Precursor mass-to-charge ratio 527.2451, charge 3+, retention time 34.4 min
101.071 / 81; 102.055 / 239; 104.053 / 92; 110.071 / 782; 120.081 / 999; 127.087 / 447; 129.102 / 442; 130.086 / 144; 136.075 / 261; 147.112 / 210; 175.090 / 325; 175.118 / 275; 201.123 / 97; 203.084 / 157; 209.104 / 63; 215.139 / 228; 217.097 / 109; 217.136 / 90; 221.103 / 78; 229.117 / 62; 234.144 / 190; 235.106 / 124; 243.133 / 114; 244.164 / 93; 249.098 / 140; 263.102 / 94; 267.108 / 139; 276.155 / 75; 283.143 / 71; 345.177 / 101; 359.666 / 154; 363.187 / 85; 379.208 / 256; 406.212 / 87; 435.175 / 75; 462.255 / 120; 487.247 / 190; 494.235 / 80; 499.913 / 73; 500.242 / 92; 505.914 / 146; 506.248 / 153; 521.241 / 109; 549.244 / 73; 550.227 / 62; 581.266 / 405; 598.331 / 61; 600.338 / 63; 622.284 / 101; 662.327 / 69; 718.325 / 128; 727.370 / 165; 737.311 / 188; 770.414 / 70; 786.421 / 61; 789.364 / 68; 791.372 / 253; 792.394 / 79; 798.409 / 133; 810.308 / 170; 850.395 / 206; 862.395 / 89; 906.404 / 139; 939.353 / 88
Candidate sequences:
* RM[+15.9949]TGSLEAHSN[+0.9840]GFR 0.99
Molecular formula: C64H102N22O23S
Precursor error: -4.7 ppm
Bonds covered: 8 of 13
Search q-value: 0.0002
Taxon: Drosophila melanogaster
Order not fixed by the main ion series: R1-S5, G12-F13
Marked peaks:
mz,ion
102.055,immonium E
104.053,immonium M
110.071,immonium H
120.081,immonium F
175.118,y1
359.666,y6^2
379.208,y3
494.235,y4
500.242,b9^2
505.914,prec-64^3
506.248,prec-64^3+i
521.241,prec-18^3
549.244,b5
581.266,y5
598.331,b6-64
662.327,b6
718.325,y6
727.370,b7-64
789.364,y7
791.372,b7
798.409,b8-64

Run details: The material is from Drosophila melanogaster. For digestion, trypsin was used. Fragmentation was carried out by HCD, with Q Exactive as the instrument.